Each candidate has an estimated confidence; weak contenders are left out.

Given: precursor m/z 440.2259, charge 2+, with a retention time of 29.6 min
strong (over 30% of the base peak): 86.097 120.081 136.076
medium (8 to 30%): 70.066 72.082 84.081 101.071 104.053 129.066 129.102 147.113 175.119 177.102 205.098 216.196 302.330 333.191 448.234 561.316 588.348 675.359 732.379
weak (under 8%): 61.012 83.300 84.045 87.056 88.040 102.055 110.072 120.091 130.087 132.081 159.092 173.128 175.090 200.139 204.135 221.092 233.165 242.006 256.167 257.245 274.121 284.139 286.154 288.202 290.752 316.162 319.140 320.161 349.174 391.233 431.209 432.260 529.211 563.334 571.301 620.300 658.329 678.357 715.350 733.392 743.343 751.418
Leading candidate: FGNLC[Carbamidomethyl]LR (good)
PTMs: carbamidomethylation on C5 | Formula: C38H62N12O10S | Monoisotopic mass: 878.4433 Da | Precursor mass error: -6.8 ppm | Intensity explained: 43% | Backbone bonds with an ion: 6 of 6 | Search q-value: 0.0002
Fragment assignments: 86.10 = L/I immonium, 87.06 = N immonium, 120.08 = F immonium, 175.12 = y1, 177.10 = a2, 205.10 = b2, 274.12 = int(LC[Carbamidomethyl]), 288.20 = y2, 319.14 = b3, 431.21 = y3-NH3, 448.23 = y3, 561.32 = y4, 658.33 = y5-NH3, 675.36 = y5, 715.35 = y6-NH3, 732.38 = y6

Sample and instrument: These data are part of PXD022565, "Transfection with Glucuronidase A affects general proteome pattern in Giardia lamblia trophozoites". Source organism: Giardia duodenalis assemblage B. The sample: strain: WBC6; material: trophozoites; genotype: wild type (untransfected); medium: modified TYI-S-33. Proteins were digested with trypsin. How were the spectra acquired? On Q Exactive HF, using HCD.